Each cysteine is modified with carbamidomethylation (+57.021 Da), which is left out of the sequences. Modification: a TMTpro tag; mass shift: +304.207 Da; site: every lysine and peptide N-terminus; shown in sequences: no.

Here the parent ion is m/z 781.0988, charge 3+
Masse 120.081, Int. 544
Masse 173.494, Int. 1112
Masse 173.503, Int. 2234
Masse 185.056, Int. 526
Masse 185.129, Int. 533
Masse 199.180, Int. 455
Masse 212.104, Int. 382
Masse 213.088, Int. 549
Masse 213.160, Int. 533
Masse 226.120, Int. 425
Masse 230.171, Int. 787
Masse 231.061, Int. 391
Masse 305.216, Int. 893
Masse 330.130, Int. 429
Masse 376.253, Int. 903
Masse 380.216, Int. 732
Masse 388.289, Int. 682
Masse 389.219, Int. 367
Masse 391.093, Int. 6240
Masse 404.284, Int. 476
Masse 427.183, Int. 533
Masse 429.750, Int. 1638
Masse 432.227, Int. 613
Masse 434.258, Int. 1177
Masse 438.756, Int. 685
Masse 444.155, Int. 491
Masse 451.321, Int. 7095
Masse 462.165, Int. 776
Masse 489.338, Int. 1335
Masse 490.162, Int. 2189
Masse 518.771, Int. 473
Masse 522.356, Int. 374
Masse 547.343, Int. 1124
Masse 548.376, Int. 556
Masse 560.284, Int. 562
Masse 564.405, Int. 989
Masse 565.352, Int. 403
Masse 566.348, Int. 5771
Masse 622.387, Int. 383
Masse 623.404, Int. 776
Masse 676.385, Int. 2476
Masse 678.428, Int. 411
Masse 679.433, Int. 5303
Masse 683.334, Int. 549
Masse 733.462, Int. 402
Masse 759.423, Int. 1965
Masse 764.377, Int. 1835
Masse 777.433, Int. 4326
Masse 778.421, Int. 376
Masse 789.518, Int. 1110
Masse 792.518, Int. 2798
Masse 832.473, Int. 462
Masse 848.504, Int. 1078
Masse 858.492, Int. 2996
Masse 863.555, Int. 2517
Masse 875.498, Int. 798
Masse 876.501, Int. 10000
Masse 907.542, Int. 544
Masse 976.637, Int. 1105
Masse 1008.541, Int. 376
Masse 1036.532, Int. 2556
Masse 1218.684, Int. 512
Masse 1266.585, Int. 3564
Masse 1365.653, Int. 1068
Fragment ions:
- 451.321: y_1
- 566.348: y_2
- 679.433: y_3
- 792.518: y_4
- 863.555: y_5
- 976.637: y_6
- 434.258: b_1
- 547.343: b_2
- 676.385: b_3
- 777.433: b_4
- 876.501: b_5
- 1036.532: b_6
- 1266.585: b_8
- 1365.653: b_9
- 759.423: b_4-H2O
- 858.492: b_5-H2O
- 848.504: a_5
- 1008.541: a_6
- 185.129: int LA
- 213.160: int VL
- 231.061: int N(+0.98)D
- 330.130: int N(+0.98)DV
- 391.093: int CN(+0.98)D
- 490.162: int VCN(+0.98)D
- 305.216: whole tag
Match: ELETVCN(+0.98)DVLALLDK
Probability correct: 0.95
Close rivals: -
Modified residues: deamidation on N7
Calculated mass: 2340.2744 Da
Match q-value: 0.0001
Source protein: 14-3-3 protein eta (Ywhah, P68510)
Organism: Mus musculus
Order not fixed by the main ion series: N7-D8

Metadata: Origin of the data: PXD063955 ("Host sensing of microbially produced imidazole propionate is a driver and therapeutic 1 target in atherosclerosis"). Species sampled: Mus musculus. Proteins were subjected to digestion with trypsin. Instrument: Orbitrap Fusion (fragmentation by HCD).